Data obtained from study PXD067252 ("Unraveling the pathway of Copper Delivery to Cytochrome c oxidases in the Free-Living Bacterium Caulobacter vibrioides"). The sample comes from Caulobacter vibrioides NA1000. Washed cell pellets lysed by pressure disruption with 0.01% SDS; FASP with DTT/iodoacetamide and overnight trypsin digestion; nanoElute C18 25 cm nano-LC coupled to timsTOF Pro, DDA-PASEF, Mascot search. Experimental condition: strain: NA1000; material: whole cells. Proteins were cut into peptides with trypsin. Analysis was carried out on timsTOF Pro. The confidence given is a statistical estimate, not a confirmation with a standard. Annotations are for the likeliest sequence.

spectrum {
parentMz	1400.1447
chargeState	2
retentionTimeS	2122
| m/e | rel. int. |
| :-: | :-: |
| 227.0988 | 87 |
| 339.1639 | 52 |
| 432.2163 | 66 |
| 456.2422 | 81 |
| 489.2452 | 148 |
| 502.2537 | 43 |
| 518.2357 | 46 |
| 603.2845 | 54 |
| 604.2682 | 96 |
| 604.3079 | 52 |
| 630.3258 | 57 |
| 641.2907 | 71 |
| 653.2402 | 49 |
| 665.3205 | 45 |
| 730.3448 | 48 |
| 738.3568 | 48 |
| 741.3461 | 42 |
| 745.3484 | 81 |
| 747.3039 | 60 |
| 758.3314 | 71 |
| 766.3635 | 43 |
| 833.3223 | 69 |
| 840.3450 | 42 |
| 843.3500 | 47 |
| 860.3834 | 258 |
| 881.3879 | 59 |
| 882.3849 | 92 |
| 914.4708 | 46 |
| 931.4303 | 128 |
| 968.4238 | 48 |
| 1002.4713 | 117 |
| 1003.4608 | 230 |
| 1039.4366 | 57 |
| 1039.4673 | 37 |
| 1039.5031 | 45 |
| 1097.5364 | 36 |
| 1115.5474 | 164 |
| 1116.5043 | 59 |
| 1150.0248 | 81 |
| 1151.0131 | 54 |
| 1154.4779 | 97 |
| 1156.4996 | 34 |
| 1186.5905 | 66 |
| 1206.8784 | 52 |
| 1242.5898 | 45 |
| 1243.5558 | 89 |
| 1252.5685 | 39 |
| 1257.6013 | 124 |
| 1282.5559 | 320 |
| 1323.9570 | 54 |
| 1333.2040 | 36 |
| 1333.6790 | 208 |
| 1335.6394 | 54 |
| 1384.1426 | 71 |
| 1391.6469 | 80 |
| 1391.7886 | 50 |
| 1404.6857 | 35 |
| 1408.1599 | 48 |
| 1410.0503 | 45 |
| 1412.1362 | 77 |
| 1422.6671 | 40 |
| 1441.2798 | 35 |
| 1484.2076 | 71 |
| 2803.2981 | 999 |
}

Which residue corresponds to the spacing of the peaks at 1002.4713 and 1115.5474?
Gap 113.0761: leucine or isoleucine (L/I), residue mass 113.0841.

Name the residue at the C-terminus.
Arginine, symbol R.

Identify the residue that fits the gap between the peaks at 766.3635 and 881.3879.
Peak-to-peak difference 115.0244; matches aspartate (D), residue mass 115.0269.

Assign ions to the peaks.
[(432.2163, "y3+"), (489.2452, "y4+"), (502.2537, "b5+"), (604.2682, "y5+"), (766.3635, "b7+"), (843.3500, "y7-NH3+"), (860.3834, "y7+"), (881.3879, "b8+"), (931.4303, "y8+"), (968.4238, "b9+"), (1002.4713, "y9+"), (1039.4673, "b10+"), (1097.5364, "y10-H2O+"), (1115.5474, "y10+"), (1154.4779, "b11+"), (1186.5905, "y11+"), (1242.5898, "y23++"), (1257.6013, "y12+"), (1282.5559, "b12+"), (1391.6469, "p-NH3++")]

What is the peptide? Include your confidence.
  TDVSVTYDSADQPYAAIAAQQDGQER (confidence 99%)

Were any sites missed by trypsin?
None present.

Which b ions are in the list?
b5, b7, b8, b9, b10, b11 and b12.